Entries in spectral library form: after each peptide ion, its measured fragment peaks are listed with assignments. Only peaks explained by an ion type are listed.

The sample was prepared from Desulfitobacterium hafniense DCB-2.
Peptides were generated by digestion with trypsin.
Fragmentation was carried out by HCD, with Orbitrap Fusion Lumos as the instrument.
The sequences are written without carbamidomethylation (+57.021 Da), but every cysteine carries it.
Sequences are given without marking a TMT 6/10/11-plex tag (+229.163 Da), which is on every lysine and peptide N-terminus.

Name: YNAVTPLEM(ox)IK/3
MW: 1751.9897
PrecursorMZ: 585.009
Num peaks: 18
136.077 9 imm. Y
230.172 100 intact tag
376.280 56 y1
393.238 7 b1
489.365 32 y2
507.282 27 b2
550.324 16 a3
572.403 18 y3-CH4SO
578.319 58 b3
636.401 9 y3
649.393 10 a4
677.388 39 b4
701.446 20 y4-CH4SO
760.426 19 b5-H2O
765.445 9 y4
778.437 39 b5
814.531 7 y5-CH4SO
911.584 9 y6-CH4SO
Confidence: 99%

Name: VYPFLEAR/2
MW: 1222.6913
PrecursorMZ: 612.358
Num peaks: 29
120.082 9 imm. F
136.077 14 imm. Y
158.094 20 y1-NH3
175.121 52 y1
217.136 19 internal PF-CO
229.132 16 y2-NH3
230.172 100 intact tag
245.131 30 internal PF
246.158 91 y2
261.126 8 internal YP
301.247 44 a1
329.242 60 b1
358.216 18 internal PFL
408.196 9 internal YPF
464.312 12 a2
487.260 16 internal PFLE
492.307 79 b2
589.361 7 b3
635.357 6 y5
708.435 20 a4
715.384 13 y6-NH3
732.411 44 y6
736.431 61 b4
821.520 11 a5
849.516 23 b5
878.450 9 y7-NH3
895.475 47 y7
950.564 6 a6
978.559 22 b6
Confidence: 99%

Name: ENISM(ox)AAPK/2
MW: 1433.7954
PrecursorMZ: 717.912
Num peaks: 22
230.172 71 intact tag
331.221 16 a1
359.216 31 b1
376.279 15 y1
445.265 29 a2
473.260 42 b2
473.333 100 y2
544.370 22 y3
558.350 32 a3
586.344 21 b3
615.408 12 y4
645.382 13 a4
673.377 23 b4
685.911 92 prec-CH4SO^2+
698.446 9 y5-CH4SO
756.414 22 b5-CH4SO
785.477 20 y6-CH4SO
827.453 32 b6-CH4SO
891.449 6 b6
898.489 31 b7-CH4SO
962.488 5 b7
1012.604 7 y8-CH4SO
Confidence: 99%

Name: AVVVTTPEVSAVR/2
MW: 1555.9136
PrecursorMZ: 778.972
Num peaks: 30
175.121 50 y1
199.110 11 internal TP
227.105 32 internal PE
230.172 78 intact tag
257.163 11 y2-NH3
273.215 42 a1
301.210 100 b1
326.174 22 internal PEV
372.285 31 a2
400.280 98 b2
413.207 9 internal PEVS
432.261 10 y4
471.354 14 a3
484.245 9 internal PEVSA
499.349 82 b3
531.330 36 y5
598.419 51 b4
681.456 17 b5-H2O
699.467 34 b5
740.400 11 y7-NH3
757.427 39 y7
782.505 28 b6-H2O
800.516 39 b6
858.476 17 y8
959.524 51 y9
1026.613 21 b8
1058.593 62 y10
1157.662 69 y11
1212.708 11 b10
1256.731 51 y12
Confidence: 99%

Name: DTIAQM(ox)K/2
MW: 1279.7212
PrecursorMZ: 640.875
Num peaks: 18
230.172 29 intact tag
345.200 14 b1
376.279 10 y1
418.254 7 y5^2+
446.249 18 b2
459.317 12 y2-CH4SO
531.339 10 a3
559.334 11 b3
587.376 6 y3-CH4SO
608.874 100 prec-CH4SO^2+
630.371 17 b4
633.362 6 y3-H2O
658.414 13 y4-CH4SO
730.436 9 a5
758.431 13 b5
771.498 3 y5-CH4SO
841.468 4 b6-CH4SO
872.547 6 y6-CH4SO
Confidence: 99%

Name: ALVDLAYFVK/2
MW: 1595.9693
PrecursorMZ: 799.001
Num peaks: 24
136.077 9 imm. Y
230.172 69 intact tag
273.215 20 a1
301.210 48 b1
328.188 6 internal LVD
376.279 38 y1
386.301 11 a2
414.296 42 b2
475.349 22 y2
513.365 19 b3
622.418 26 y3
628.393 100 b4
741.478 40 b5
785.482 27 y4
812.515 48 b6
856.521 22 y5
947.586 6 a7
969.605 27 y6
975.579 27 b7
1084.634 20 y7
1122.648 17 b8
1183.703 9 y8
1221.715 6 b9
1296.783 8 y9
Confidence: 99%